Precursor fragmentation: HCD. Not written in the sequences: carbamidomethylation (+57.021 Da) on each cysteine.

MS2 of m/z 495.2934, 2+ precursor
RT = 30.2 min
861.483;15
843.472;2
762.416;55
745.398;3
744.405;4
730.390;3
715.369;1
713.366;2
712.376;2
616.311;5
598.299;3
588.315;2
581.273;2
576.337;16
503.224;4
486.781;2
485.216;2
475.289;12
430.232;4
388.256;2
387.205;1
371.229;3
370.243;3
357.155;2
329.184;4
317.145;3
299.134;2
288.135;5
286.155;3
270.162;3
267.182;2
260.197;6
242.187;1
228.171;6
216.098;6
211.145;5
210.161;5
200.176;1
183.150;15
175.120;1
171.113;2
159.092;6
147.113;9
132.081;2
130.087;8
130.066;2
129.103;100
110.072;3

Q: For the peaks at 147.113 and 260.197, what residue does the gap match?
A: Spacing 113.084 -> leucine or isoleucine (L/I), residue mass 113.084.

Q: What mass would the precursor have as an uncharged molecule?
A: Mass (neutral) 988.572 Da, computed as (m/z − 1.00728) × 2.

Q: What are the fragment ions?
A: {"y1": 147.11, "y2": 260.20, "y3": 388.26, "y4": 475.29, "y5": 576.34, "y6": 762.42, "y7": 861.48, "b2": 228.17, "b6": 730.39, "b7": 843.47, "y1-H2O": 129.10, "y1-NH3": 130.09, "y2-H2O": 242.19, "y3-H2O": 370.24, "y3-NH3": 371.23, "y6-H2O": 744.41, "b2-H2O": 210.16, "b2-NH3": 211.15, "b6-H2O": 712.38, "b6-NH3": 713.37, "a2": 200.18, "parent-NH3(2+)": 486.78, "internal-SQ": 216.10, "internal-VW": 286.16, "internal-WT": 288.14, "internal-TSQ-H2O": 299.13, "internal-TSQ": 317.15, "internal-SQL": 329.18, "internal-VWT": 387.21, "internal-TSQL": 430.23, "internal-WTSQ": 503.22, "imm. W": 159.09}

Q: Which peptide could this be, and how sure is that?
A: KVWTSQLK
Conf.: 0.99
Alternative assignments: nothing close

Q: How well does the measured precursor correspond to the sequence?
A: With a calculated m/z of 495.2926, the error comes to +1.7 ppm.

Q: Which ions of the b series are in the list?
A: b2, b6 and b7.

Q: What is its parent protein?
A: 6-phosphofructo-2-kinase/fructose-2,6-bisphosphatase 2 (PFKFB2, O60825), residues 298 to 305.

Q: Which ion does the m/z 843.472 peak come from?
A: m/z 843.472 is assigned as b7, that is, the first 7 residues (KVWTSQL), charge 1+.